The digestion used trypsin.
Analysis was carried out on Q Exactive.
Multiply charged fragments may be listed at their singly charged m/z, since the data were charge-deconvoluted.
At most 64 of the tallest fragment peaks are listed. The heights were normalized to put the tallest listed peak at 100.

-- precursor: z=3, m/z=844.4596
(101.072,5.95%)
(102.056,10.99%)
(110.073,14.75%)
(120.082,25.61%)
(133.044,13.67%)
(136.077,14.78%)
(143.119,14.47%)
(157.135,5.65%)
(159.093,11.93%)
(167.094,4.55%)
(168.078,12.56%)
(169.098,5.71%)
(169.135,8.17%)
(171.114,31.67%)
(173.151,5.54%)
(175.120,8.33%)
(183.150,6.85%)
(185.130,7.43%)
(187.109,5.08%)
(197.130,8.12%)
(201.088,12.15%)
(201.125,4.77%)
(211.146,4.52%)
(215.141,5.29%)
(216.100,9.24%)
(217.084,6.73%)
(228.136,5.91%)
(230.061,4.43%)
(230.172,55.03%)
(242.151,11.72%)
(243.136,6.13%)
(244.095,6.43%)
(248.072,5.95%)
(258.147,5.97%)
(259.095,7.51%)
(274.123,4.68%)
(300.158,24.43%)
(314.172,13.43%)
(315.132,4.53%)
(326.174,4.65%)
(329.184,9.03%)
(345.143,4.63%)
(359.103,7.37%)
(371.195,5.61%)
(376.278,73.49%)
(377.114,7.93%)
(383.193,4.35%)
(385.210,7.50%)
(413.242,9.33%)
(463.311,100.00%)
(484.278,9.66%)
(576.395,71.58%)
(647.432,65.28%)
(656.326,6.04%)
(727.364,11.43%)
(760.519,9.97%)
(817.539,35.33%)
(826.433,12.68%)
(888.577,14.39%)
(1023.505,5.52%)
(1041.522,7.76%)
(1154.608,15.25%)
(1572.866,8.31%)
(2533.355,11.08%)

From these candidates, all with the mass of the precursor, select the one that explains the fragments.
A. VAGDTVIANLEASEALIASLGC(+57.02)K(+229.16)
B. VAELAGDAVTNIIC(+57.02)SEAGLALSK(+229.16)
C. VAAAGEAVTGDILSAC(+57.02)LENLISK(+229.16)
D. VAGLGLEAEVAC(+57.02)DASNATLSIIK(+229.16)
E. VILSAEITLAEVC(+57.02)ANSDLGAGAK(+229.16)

B, which is VAELAGDAVTNIIC(+57.02)SEAGLALSK(+229.16).

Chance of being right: 99%
Assignments: y1+ = 376.278, y2+ = 463.311, y3+ = 576.395, y4+ = 647.432, y5+ = 760.519, y6+ = 817.539, y7+ = 888.577, b2+ = 171.114, b3+ = 300.158, b4+ = 413.242, b5+ = 484.278, b7+ = 656.326, b8+ = 727.364, b9+ = 826.433, b11+ = 1041.522, b12+ = 1154.608, b11-H2O+ = 1023.505, a2+ = 143.119, int. LA-CO = 157.135, int. LA = 185.130, int. AE = 201.088, int. VT = 201.125, int. EL-CO = 215.141, int. TN = 216.100, int. SE = 217.084, int. NI = 228.136, int. C(+57.02)S-H2O = 230.061, int. LAG = 242.151, int. EL = 243.136, int. AGD = 244.095, int. C(+57.02)S = 248.072, int. IC(+57.02) = 274.123, int. AEL = 314.172, int. AGDA = 315.132, int. TNI = 329.184, int. SEAG = 345.143, int. C(+57.02)SE-H2O = 359.103, int. ELAG = 371.195, int. C(+57.02)SE = 377.114, int. AELA = 385.210, E immonium = 102.056, C(cam) immonium = 133.044, whole tag = 230.172